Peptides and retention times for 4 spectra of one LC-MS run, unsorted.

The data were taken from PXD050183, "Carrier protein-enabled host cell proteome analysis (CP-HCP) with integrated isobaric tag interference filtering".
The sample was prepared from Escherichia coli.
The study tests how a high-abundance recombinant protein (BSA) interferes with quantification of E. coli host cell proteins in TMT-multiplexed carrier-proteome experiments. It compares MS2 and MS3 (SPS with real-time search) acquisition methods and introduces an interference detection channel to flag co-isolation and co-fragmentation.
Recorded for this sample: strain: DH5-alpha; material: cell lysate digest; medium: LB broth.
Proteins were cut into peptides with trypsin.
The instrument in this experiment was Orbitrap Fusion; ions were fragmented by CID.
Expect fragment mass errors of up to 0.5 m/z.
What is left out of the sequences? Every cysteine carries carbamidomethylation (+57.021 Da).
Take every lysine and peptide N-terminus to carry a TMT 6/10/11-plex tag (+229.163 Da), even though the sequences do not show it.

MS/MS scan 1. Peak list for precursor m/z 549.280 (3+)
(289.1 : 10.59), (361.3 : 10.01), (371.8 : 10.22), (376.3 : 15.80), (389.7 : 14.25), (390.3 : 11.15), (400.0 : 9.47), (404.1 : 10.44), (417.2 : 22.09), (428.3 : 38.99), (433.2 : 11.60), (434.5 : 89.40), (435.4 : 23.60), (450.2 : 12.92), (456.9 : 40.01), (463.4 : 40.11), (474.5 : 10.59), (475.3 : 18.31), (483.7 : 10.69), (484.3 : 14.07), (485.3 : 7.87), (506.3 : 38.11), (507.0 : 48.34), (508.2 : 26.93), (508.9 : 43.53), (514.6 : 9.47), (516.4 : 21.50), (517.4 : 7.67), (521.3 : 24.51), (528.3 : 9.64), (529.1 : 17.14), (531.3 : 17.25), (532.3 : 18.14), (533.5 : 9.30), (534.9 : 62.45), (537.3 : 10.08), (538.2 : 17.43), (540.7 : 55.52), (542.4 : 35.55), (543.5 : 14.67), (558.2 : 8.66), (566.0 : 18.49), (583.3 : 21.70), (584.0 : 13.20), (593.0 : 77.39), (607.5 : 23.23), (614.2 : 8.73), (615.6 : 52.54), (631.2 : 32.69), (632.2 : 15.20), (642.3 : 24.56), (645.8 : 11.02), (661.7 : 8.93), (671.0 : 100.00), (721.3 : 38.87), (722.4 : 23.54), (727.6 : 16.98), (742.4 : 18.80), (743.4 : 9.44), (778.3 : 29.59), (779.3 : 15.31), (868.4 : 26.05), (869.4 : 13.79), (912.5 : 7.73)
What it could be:
#1 SSPGYFFDVQNR 99%
Fragment assignments: 289.1 y2 | 389.7 y6^2 | 417.2 y3 | 434.5 b6^2 | 463.4 y7^2 | 516.4 y4 | 517.4 y4 M+1 | 558.2 b4 | 566.0 b8^2 | 615.6 b9^2 | 631.2 y5 | 632.2 y5 M+1 | 721.3 b5 | 722.4 b5 M+1 | 778.3 y6 | 779.3 y6 M+1 | 868.4 b6 | 869.4 b6 M+1
Elution time: 31.0 minutes

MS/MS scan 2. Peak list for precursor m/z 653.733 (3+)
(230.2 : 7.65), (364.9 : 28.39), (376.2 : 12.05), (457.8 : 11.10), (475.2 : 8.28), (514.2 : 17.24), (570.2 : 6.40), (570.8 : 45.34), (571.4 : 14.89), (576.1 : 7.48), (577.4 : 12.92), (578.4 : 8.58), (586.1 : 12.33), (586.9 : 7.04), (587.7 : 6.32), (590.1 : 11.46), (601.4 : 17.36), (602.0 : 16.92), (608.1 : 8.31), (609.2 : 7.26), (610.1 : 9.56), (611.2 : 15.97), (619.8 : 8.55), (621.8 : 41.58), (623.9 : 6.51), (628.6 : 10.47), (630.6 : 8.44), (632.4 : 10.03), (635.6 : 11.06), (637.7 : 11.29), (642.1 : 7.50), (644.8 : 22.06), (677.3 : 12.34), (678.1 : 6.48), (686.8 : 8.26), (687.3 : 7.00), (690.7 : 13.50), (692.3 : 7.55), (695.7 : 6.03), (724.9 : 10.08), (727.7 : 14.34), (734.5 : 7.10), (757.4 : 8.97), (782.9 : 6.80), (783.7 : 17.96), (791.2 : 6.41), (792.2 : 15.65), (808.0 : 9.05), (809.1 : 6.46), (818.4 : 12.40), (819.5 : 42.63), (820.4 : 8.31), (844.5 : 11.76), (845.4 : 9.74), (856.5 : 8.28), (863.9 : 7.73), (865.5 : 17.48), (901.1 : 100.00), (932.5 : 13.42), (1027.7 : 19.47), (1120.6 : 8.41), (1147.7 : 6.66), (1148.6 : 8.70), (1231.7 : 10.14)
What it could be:
#1 YALLEIPSDKVPR 99%
Fragment assignments: 364.9 y4^2 | 570.8 y8^2 | 577.4 b3 | 635.6 y9^2 | 692.3 y10^2 | 819.5 b5 | 820.4 b5 M+1 | 844.5 b11^2 | 932.5 b6 | 1027.7 y7 | 1231.7 b9
Elution time: 72.7 minutes

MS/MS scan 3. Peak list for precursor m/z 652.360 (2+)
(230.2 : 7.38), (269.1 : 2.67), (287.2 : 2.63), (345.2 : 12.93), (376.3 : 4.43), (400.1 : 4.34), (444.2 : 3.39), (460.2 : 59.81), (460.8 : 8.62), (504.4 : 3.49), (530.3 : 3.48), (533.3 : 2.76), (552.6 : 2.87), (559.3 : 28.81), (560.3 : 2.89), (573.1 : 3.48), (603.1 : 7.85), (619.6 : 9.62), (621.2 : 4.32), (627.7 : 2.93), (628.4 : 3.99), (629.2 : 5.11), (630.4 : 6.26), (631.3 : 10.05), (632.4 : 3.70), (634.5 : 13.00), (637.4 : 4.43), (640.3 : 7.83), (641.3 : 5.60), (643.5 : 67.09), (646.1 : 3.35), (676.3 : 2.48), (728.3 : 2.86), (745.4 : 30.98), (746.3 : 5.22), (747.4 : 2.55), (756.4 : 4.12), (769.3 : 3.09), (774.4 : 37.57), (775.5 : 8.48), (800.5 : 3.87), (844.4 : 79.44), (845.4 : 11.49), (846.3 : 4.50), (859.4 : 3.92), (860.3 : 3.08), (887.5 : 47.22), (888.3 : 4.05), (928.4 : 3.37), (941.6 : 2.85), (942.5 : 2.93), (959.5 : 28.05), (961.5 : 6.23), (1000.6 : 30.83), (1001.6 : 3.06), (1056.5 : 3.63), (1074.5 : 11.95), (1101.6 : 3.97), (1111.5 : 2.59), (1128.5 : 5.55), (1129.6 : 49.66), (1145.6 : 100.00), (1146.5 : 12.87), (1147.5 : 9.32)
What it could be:
#1 DDVSQIIER 99%
Fragment assignments: 287.2 y2-NH3 | 345.2 b1 | 460.2 b2 | 530.3 y4 | 559.3 b3 | 560.3 b3 M+1 | 628.4 b4-H2O | 640.3 y5-H2O | 643.5 parent-H2O^2 | 728.3 y6-NH3 | 745.4 y6 | 746.3 y6 M+1 | 756.4 b5-H2O | 774.4 b5 | 775.5 b5 M+1 | 844.4 y7 | 845.4 y7 M+1 | 887.5 b6 | 888.3 b6 M+1 | 941.6 y8-H2O | 942.5 y8-NH3 | 959.5 y8 | 1000.6 b7 | 1001.6 b7 M+1 | 1101.6 a8 | 1129.6 b8
Elution time: 17.8 minutes

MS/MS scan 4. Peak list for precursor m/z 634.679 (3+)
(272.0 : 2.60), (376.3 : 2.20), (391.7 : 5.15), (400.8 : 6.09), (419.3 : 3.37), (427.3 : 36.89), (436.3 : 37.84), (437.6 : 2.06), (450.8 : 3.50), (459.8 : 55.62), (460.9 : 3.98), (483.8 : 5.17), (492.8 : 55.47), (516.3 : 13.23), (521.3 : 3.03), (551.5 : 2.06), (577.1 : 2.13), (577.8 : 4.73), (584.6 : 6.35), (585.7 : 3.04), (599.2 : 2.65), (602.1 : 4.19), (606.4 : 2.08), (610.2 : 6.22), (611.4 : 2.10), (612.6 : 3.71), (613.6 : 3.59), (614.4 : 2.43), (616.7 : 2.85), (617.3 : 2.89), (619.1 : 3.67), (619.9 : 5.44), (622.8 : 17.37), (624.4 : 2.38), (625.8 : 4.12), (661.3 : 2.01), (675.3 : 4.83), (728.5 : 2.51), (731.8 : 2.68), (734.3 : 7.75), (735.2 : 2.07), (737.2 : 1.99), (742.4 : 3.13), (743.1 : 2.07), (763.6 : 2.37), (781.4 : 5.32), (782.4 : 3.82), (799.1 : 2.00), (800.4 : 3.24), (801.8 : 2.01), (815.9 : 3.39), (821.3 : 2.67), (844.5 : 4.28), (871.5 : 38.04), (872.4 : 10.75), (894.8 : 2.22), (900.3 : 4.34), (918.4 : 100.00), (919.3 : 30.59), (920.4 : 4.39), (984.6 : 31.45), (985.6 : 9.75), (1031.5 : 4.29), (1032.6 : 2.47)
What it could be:
#1 GLAIDTALPSGEEFPR 99%
Fragment assignments: 419.3 y3 | 436.3 b7^2 | 459.8 y8^2 | 492.8 b8^2 | 516.3 y9^2 | 734.3 y6 | 735.2 y6 M+1 | 800.4 b6 | 815.9 b14^2 | 821.3 y7 | 871.5 b7 | 872.4 b7 M+1 | 918.4 y8 | 919.3 y8 M+1 | 984.6 b8 | 985.6 b8 M+1 | 1031.5 y9 | 1032.6 y9 M+1
Elution time: 77.7 minutes